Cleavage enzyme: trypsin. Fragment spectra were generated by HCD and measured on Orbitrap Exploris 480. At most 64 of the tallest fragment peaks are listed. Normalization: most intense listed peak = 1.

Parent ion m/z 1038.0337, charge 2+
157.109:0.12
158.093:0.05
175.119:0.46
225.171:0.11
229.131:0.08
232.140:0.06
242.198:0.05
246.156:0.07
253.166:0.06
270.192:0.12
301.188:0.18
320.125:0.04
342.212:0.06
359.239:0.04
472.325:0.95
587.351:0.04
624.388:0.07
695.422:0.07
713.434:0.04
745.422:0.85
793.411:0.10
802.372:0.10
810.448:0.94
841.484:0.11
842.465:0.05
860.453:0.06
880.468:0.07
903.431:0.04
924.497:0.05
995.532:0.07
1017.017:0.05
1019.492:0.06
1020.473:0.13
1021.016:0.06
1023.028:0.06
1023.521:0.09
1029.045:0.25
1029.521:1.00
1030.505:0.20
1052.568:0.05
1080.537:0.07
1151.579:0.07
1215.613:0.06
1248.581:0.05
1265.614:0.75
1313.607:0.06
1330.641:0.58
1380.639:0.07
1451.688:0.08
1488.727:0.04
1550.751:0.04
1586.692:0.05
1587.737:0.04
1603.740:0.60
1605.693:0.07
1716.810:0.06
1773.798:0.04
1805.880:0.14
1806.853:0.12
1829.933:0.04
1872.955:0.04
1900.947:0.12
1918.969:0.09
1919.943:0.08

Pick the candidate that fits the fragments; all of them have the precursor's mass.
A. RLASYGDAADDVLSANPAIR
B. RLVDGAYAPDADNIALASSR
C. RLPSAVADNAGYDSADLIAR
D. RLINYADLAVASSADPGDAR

Chosen: C (RLPSAVADNAGYDSADLIAR). The matched b and y ions number 10 for A, 6 for B, 32 for C and 8 for D.

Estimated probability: 99%
Fragment ions:
175.119	y1
246.156	y2
359.239	y3
472.325	y4
587.351	y5
745.422	y7
860.453	y8
1023.521	y9
1080.537	y10
1151.579	y11
1265.614	y12
1380.639	y13
1451.688	y14
1550.751	y15
1805.880	y18
903.431	y18²⁺
1918.969	y19
270.192	b2
624.388	b6
695.422	b7
810.448	b8
924.497	b9
995.532	b10
1052.568	b11
1215.613	b12
1330.641	b13
1488.727	b15
1603.740	b16
802.372	b16²⁺
1716.810	b17
1829.933	b18
1900.947	b19
157.109	y1-H2O
158.093	y1-NH3
229.131	y2-NH3
342.212	y3-NH3
1248.581	y12-NH3
253.166	b2-NH3
793.411	b8-NH3
1313.607	b13-NH3
1586.692	b16-NH3
242.198	a2
1872.955	a19
1029.045	precursor-H2O²⁺
1029.521	precursor-NH3²⁺